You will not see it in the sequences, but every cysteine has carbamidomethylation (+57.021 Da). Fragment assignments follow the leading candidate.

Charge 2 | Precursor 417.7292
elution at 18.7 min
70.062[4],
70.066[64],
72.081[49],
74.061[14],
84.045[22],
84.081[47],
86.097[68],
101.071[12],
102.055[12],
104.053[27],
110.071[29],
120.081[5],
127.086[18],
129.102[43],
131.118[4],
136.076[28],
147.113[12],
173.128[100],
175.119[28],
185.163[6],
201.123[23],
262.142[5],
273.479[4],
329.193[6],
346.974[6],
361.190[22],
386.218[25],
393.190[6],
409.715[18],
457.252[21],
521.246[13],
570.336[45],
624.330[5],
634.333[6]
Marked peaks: 173.13 a2+ | 86.10 Imm-L/I | 72.08 Imm-V | 570.34 y5-CH4SO+ | 175.12 y1+ | 104.05 Imm-M | 201.12 b2+ | 84.05 Imm-Q-NH3 | 457.25 y4-CH4SO+ | 74.06 a1+ | 521.25 y4+ | 101.07 Imm-Q | 393.19 y3+ | 634.33 y5+ | 329.19 y3-CH4SO+
Putative peptide: TVIQAM(ox)R
Chance of being right: 98%
Modifications: oxidation on M6 | Molecular formula: C34H63N11O11S | Matched intensity: 55% | Bonds covered: 4 of 6 | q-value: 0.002 | Organism: Dreissena polymorpha | Measured neutral mass: 833.444 Da | Residues whose order the peaks leave open: T1-V2, A5-M6

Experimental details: This sample is of Dreissena polymorpha origin. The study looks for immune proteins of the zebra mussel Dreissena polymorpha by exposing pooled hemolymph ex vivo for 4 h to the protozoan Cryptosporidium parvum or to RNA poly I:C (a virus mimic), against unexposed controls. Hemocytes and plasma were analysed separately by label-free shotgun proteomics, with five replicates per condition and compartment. Protease: trypsin. Recorded on Q Exactive HF.